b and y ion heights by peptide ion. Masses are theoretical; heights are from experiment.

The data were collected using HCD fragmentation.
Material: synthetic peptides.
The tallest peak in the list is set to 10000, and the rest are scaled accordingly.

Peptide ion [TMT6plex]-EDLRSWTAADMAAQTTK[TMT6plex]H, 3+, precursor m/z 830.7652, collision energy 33
'156.077' '9902' "y1"
'457.766' '600' "y6²⁺"
'474.240' '4800' "b2"
'513.335' '1200' "y2"
'614.382' '1899' "y3"
'630.333' '600' "b9²⁺"
'651.837' '600' "y10²⁺"
'687.356' '500' "y11²⁺"
'687.846' '10000' "b10²⁺"
'715.430' '2400' "y4"
'753.366' '3201' "b11²⁺"
'788.885' '2700' "b12²⁺"
'824.404' '2400' "b13²⁺"
'830.919' '8101' "y13²⁺"
'843.489' '1600' "y5"
'874.435' '600' "y14²⁺"
'888.433' '3201' "b14²⁺"
'914.526' '1700' "y6"
'938.957' '600' "b15²⁺"
'1009.028' '2900' "y16²⁺"
'1116.603' '2100' "y8"
'1117.584' '600' "b7"
'1168.109' '2000' "b17²⁺"
'1374.685' '700' "b10"
'1505.726' '1200' "b11"

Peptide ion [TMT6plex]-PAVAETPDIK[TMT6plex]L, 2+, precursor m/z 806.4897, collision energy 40
'327.223' '600' "b1"
'398.260' '10000' "b2"
'489.360' '5400' "y2"
'497.328' '6602' "b3"
'568.366' '3899' "b4"
'602.444' '7002' "y3"
'697.408' '5698' "b5"
'717.471' '300' "y4"
'740.942' '400' "b10²⁺"
'798.456' '3301' "b6"
'814.524' '5498' "y5"
'915.571' '1600' "y6"
'1010.536' '2600' "b8"
'1044.614' '600' "y7"
'1115.651' '1400' "y8"
'1123.620' '400' "b9"
'1214.719' '400' "y9"
'1285.756' '300' "y10"

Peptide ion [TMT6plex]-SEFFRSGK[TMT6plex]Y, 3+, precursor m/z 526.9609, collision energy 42
'182.081' '600' "y1"
'317.202' '1899' "b1"
'420.250' '400' "y5²⁺"
'446.245' '10000' "b2"
'448.745' '900' "b5²⁺"
'493.785' '300' "y6²⁺"
'520.772' '300' "b7²⁺"
'539.339' '1700' "y2"
'567.319' '1700' "y7²⁺"
'593.313' '9800' "b3"
'596.361' '4199' "y3"
'631.840' '1801' "y8²⁺"
'683.393' '8701' "y4"
'740.382' '2900' "b4"
'986.562' '200' "y6"
'1040.536' '1300' "b7"

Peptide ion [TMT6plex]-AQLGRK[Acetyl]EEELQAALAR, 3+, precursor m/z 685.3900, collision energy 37
'175.119' '8701' "y1"
'301.207' '1899' "b1"
'378.240' '2200' "b5²⁺"
'429.266' '2500' "b2"
'430.277' '1500' "y4"
'501.314' '3101' "y5"
'527.814' '1700' "b7²⁺"
'592.335' '2300' "b8²⁺"
'629.373' '4099' "y6"
'656.857' '6802' "b9²⁺"
'713.399' '4900' "b10²⁺"
'742.457' '4500' "y7"
'755.473' '3701' "b5"
'777.428' '8799' "b11²⁺"
'812.946' '7402' "b12²⁺"
'813.452' '7002' "y14²⁺"
'848.465' '10000' "b13²⁺"
'871.500' '2400' "y8"
'877.481' '2800' "y15²⁺"
'905.007' '1801' "b14²⁺"
'1000.542' '3601' "y9"
'1129.585' '2100' "y10"

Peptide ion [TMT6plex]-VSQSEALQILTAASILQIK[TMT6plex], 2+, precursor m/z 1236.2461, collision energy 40
'329.239' '3701' "b1"
'376.276' '7202' "y1"
'416.271' '2100' "b2"
'489.360' '4700' "y2"
'544.329' '2100' "b3"
'617.418' '4099' "y3"
'631.361' '2200' "b4"
'730.502' '4500' "y4"
'760.404' '7598' "b5"
'831.441' '8398' "b6"
'843.586' '1000' "y5"
'930.619' '2000' "y6"
'944.525' '6602' "b7"
'1001.656' '1600' "y7"
'1072.584' '10000' "b8"
'1173.740' '2200' "y9"
'1185.668' '5000' "b9"
'1286.824' '2200' "y10"
'1298.752' '2500' "b10"
'1399.799' '1600' "b11"
'1527.967' '600' "y12"
'1541.874' '800' "b13"
'1628.906' '700' "b14"

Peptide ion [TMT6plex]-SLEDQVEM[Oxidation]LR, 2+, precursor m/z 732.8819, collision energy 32
'175.119' '4736' "y1"
'288.203' '1578' "y2"
'317.202' '3157' "b1"
'430.286' '1578' "b2"
'435.238' '1053' "y3"
'559.329' '2632' "b3"
'674.356' '10000' "b4"
'791.408' '2106' "y6"
'802.414' '5791' "b5"
'901.483' '3157' "b6"
'906.435' '526' "y7"
'1030.525' '4211' "b7"
'1177.561' '526' "b8"

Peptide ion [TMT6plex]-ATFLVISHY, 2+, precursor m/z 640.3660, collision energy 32
'182.081' '200' "y1"
'301.207' '400' "b1"
'319.140' '4299' "y2"
'402.255' '600' "b2"
'406.172' '2700' "y3"
'519.256' '700' "y4"
'549.323' '1700' "b3"
'549.829' '600' "b8²⁺"
'618.325' '200' "y5"
'662.407' '6201' "b4"
'761.476' '10000' "b5"
'874.560' '5000' "b6"
'961.592' '5601' "b7"

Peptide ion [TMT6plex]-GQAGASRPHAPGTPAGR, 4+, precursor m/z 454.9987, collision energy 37
'175.119' '2800' "y1"
'200.619' '2800' "y4²⁺"
'232.140' '1200' "y2"
'251.143' '100' "y5²⁺"
'287.192' '1500' "b1"
'303.178' '3701' "y3"
'328.180' '700' "y7²⁺"
'364.535' '500' "b9³⁺"
'400.230' '10000' "y4"
'415.250' '5698' "b2"
'429.243' '3601' "b7²⁺"
'477.770' '2600' "b8²⁺"
'486.287' '1500' "b3"
'501.278' '1200' "y5"
'529.285' '100' "b15³⁺"
'543.309' '2200' "b4"
'546.299' '7402' "b9²⁺"
'558.299' '4500' "y6"
'558.805' '200' "y11²⁺"
'581.818' '2000' "b10²⁺"
'602.321' '200' "y12²⁺"
'614.346' '1500' "b5"
'630.344' '100' "b11²⁺"
'637.839' '200' "y13²⁺"
'655.352' '3501' "y7"
'658.855' '400' "b12²⁺"
'666.350' '400' "y14²⁺"
'701.378' '900' "b6"
'701.869' '100' "y15²⁺"
'709.379' '100' "b13²⁺"
'726.389' '300' "y8"
'857.479' '300' "b7"
'954.532' '300' "b8"
'960.501' '400' "y10"

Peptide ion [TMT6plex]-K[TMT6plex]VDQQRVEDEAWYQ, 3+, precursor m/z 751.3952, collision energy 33
'147.076' '10000' "y1"
'294.218' '200' "b1²⁺"
'310.140' '9102' "y2"
'343.752' '200' "b2²⁺"
'401.265' '2900' "b3²⁺"
'465.295' '200' "b4²⁺"
'496.219' '300' "y3"
'587.428' '400' "b1"
'607.375' '500' "b6²⁺"
'656.909' '200' "b7²⁺"
'686.497' '100' "b2"
'721.430' '700' "b8²⁺"
'778.943' '3899' "b9²⁺"
'801.523' '1300' "b3"
'843.465' '4099' "b10²⁺"
'878.983' '9399' "b11²⁺"
'972.023' '6899' "b12²⁺"
'1053.555' '1700' "b13²⁺"

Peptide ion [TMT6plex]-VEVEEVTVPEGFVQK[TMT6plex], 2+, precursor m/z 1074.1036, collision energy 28
'329.239' '1100' "b1"
'376.276' '1200' "y1"
'458.281' '1300' "b2"
'504.334' '1100' "y2"
'557.350' '1200' "b3"
'603.403' '600' "y3"
'686.392' '1100' "b4"
'750.471' '200' "y4"
'807.493' '1000' "y5"
'815.435' '1700' "b5"
'914.503' '2500' "b6"
'936.535' '200' "y6"
'1015.551' '2200' "b7"
'1033.588' '10000' "y7"
'1114.619' '3799' "b8"
'1132.656' '1100' "y8"
'1233.704' '1801' "y9"
'1332.772' '700' "y10"
'1340.715' '300' "b10"
'1461.815' '400' "y11"
'1544.805' '100' "b12"
'1590.858' '300' "y12"
'1643.873' '100' "b13"
'1689.926' '200' "y13"
'1818.969' '100' "y14"

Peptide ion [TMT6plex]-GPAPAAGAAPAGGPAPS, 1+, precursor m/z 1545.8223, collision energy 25
'455.282' '1200' "b3"
'623.371' '1100' "b5"
'653.325' '2900' "y8"
'694.409' '1500' "b6"
'724.362' '800' "y9"
'751.430' '600' "b7"
'822.467' '2600' "b8"
'852.421' '500' "y11"
'893.504' '10000' "b9"
'1061.594' '1700' "b11"
'1091.548' '1801' "y14"
'1118.616' '1300' "b12"
'1175.637' '1700' "b13"
'1259.638' '700' "y16"
'1343.727' '3000' "b15"

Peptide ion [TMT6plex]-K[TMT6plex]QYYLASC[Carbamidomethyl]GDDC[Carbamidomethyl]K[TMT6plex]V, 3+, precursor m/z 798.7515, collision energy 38
'294.218' '800' "b1²⁺"
'358.247' '3101' "b2²⁺"
'439.779' '7100' "b3²⁺"
'475.344' '1801' "y2"
'521.310' '10000' "b4²⁺"
'541.744' '200' "y7²⁺"
'577.852' '6401' "b5²⁺"
'587.428' '1400' "b1"
'613.371' '3301' "b6²⁺"
'635.375' '4700' "y3"
'656.887' '1801' "b7²⁺"
'715.487' '1000' "b2"
'736.902' '300' "b8²⁺"
'750.402' '2900' "y4"
'822.926' '500' "b10²⁺"
'865.429' '700' "y5"
'878.550' '1000' "b3"
'880.440' '700' "b11²⁺"
'922.450' '2100' "y6"
'1041.613' '1200' "b4"
'1082.481' '1100' "y7"
'1154.697' '900' "b5"
'1169.513' '1899' "y8"
'1240.550' '1400' "y9"
'1312.767' '300' "b7"
'1353.634' '500' "y10"